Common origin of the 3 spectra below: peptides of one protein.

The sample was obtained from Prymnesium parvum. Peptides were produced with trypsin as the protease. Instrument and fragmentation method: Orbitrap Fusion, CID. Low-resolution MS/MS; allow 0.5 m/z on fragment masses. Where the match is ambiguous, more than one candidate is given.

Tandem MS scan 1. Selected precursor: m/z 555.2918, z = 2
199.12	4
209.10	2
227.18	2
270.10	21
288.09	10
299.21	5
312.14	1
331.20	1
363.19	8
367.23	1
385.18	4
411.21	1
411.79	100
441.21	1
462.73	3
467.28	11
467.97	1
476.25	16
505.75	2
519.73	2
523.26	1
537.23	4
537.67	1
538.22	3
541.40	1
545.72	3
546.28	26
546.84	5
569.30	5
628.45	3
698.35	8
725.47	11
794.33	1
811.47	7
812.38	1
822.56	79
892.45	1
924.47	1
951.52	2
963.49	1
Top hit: ASEPPPAELAK
How sure: 0.99
Fragment assignments: y8++ at 411.79, y8 at 822.56, parent-H2O++ at 546.28, b3-H2O at 270.10, y9++ at 476.25, y7 at 725.47, y9-H2O++ at 467.28, b3 at 288.09, y7++ at 363.19, b4 at 385.18, y6 at 628.45, b9 at 892.45, b10 at 963.49

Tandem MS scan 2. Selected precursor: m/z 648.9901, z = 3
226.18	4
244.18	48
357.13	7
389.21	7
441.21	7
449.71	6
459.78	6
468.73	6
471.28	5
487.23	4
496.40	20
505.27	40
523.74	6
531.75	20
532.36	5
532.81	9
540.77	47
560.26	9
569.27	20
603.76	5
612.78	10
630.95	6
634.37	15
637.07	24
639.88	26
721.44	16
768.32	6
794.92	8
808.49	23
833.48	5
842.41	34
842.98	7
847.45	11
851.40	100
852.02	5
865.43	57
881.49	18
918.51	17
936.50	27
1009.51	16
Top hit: TTIHAEDLQAGSSYNIPK
How sure: 0.99
Fragment assignments: b16++ at 851.40, y8 at 865.43, y2 at 244.18, b10++ at 540.77, b9++ at 505.27, b16-H2O++ at 842.41, y9 at 936.50, y7 at 808.49, b11++ at 569.27, b9-H2O++ or a5 at 496.40, b10-H2O++ at 531.75, b8 at 881.49, y9-H2O at 918.51, b9 at 1009.51, y6 at 721.44, y5 at 634.37, y8-H2O at 847.45, b12++ at 612.78, b11-H2O++ at 560.26, b15++ at 794.92, b8++ at 441.21, y3 at 357.13, y9-H2O++ at 459.78, y10-H2O++ at 523.74, b7 at 768.32, y9++ at 468.73, y4 at 471.28, y2-H2O at 226.18

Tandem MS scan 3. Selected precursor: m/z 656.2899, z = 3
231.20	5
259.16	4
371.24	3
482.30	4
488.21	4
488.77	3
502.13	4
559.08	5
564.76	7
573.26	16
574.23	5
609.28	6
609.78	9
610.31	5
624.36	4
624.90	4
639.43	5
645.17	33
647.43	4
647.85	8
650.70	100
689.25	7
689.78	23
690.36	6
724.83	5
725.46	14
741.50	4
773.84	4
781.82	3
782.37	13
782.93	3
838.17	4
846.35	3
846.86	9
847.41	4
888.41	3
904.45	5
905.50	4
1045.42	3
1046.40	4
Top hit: QFENAC[Carbamidomethyl]NQAYMQGHIR
How sure: 0.99
Fragment assignments: parent-H2O+++ at 650.70, y11++ at 689.78, b5-NH3 at 573.26, y10++ at 609.78, y14++ at 846.86, y7 at 904.45, b5-NH3 isotope at 574.23, y12++ at 724.83, y6 at 741.50, b4-NH3 at 502.13, y4 at 482.30, y7 isotope at 905.50, b2-NH3 at 259.16, b9-NH3 at 1046.40, y6++ at 371.24, b9-H2O at 1045.42, y13++ at 781.82

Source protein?
Transketolase-like pyrimidine-binding domain-containing protein (AB1Y20_007829, A0AB34ISY3).

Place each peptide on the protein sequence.
QFENACNQAYMQGHIR (112-127), ASEPPPAELAK (401-411), TTIHAEDLQAGSSYNIPK (488-505).

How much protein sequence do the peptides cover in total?
45 of its 799 residues (6%).